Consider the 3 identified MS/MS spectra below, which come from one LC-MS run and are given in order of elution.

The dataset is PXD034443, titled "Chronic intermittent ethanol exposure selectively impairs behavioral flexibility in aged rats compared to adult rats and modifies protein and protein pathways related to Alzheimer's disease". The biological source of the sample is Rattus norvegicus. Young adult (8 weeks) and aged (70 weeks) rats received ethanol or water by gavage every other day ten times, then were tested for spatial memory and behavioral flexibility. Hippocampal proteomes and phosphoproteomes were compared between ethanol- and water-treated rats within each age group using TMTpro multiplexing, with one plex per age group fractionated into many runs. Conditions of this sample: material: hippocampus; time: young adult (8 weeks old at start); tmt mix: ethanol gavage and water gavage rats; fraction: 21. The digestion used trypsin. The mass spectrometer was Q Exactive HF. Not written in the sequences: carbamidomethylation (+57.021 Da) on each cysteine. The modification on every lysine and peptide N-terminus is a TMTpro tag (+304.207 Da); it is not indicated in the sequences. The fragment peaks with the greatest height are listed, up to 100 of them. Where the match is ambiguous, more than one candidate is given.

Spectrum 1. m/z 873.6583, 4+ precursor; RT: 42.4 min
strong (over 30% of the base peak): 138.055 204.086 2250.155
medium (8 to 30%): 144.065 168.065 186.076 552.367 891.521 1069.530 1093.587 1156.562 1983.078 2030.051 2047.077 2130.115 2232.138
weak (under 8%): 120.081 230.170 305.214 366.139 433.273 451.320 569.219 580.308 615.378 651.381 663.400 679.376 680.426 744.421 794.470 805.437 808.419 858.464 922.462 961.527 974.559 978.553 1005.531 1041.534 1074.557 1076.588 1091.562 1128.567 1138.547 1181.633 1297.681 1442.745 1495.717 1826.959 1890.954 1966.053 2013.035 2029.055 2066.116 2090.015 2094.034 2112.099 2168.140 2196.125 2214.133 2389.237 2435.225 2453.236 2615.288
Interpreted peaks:
* 451.320 = y1
* 552.367 = y2
* 680.426 = y3
* 794.470 = y4
* 891.521 = y5
* 978.553 = y6
* 433.273 = b1
* 580.308 = b2
* 679.376 = b3
* 808.419 = b4
* 922.462 = b5
* 1069.530 = b6
* 1156.562 = b7
* 1495.717 = b10
* 663.400 = y3-NH3
* 961.527 = y6-NH3
* 615.378 = b3-CH4SO
* 744.421 = b4-CH4SO
* 858.464 = b5-CH4SO
* 1005.531 = b6-CH4SO
* 1138.547 = b7-H2O
* 651.381 = a3
* 1041.534 = a6
* 1128.567 = a7
* 138.055 = oxonium HexNAc fragment
* 144.065 = oxonium HexNAc fragment
* 168.065 = oxonium HexNAc-2H2O
* 186.076 = oxonium HexNAc-H2O
* 204.086 = oxonium HexNAc
* 366.139 = oxonium HexHexNAc
* 2047.077 = Y0
* 2250.155 = Y1
* 2453.236 = Y2
* 2615.288 = Y3
* 120.081 = F immonium
* 305.214 = cleaved tag
Sequences that fit: {"QM(+15.99)VENFSPNQTK with an N-glycan of about 1445 Da, composition not settled": 0.90}

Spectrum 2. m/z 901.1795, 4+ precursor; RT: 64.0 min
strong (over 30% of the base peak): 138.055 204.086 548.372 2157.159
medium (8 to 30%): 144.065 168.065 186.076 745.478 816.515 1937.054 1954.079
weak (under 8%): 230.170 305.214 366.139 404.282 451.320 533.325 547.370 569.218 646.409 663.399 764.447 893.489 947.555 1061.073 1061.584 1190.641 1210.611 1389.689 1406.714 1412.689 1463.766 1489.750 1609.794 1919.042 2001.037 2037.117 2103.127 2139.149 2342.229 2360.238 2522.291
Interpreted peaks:
* 451.320 = y1
* 548.372 = y2
* 663.399 = y3
* 764.447 = y4
* 893.489 = y5
* 404.282 = b1
* 533.325 = b2
* 646.409 = b3
* 745.478 = b4
* 816.515 = b5
* 947.555 = b6
* 1190.641 = b8
* 1406.714 = b10
* 1389.689 = b10-NH3
* 138.055 = oxonium HexNAc fragment
* 144.065 = oxonium HexNAc fragment
* 168.065 = oxonium HexNAc-2H2O
* 186.076 = oxonium HexNAc-H2O
* 204.086 = oxonium HexNAc
* 366.139 = oxonium HexHexNAc
* 1954.079 = Y0
* 2157.159 = Y1
* 2360.238 = Y2
* 2522.291 = Y3
* 305.214 = cleaved tag
Sequences that fit: {"VELVAMNETDPK carrying about 1648 Da of N-glycan of unsettled composition": 0.90}

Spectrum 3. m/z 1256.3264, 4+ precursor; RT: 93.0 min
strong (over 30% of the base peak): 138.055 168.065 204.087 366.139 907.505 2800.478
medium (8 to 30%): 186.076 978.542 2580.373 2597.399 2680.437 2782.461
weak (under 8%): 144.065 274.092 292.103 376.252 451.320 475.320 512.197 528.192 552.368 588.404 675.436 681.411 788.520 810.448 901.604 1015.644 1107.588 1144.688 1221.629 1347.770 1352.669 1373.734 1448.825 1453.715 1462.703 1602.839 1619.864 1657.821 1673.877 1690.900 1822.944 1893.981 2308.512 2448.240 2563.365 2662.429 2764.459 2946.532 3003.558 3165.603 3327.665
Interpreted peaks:
* 451.320 = y1
* 552.368 = y2
* 681.411 = y3
* 810.448 = y4
* 907.505 = y5
* 978.542 = y6
* 1107.588 = y7
* 1221.629 = y8
* 1352.669 = y9
* 1453.715 = y10
* 376.252 = b1
* 475.320 = b2
* 588.404 = b3
* 675.436 = b4
* 788.520 = b5
* 901.604 = b6
* 1015.644 = b7
* 1144.688 = b8
* 1619.864 = b12
* 1690.900 = b13
* 1602.839 = b12-NH3
* 1673.877 = b13-NH3
* 138.055 = oxonium HexNAc fragment
* 144.065 = oxonium HexNAc fragment
* 168.065 = oxonium HexNAc-2H2O
* 186.076 = oxonium HexNAc-H2O
* 204.087 = oxonium HexNAc
* 274.092 = oxonium NeuAc-H2O
* 292.103 = oxonium NeuAc
* 366.139 = oxonium HexHexNAc
* 512.197 = oxonium HexHexNAcFuc
* 528.192 = oxonium Hex2HexNAc
* 2597.399 = Y0
* 2800.478 = Y1
* 2946.532 = Y1+Fuc
* 3003.558 = Y2
* 3165.603 = Y3
* 3327.665 = Y4
Sequences that fit: {"AVISLLN(+2424.87)ETMNEAPEETK": 0.90}
Order not fixed by the main ion series: none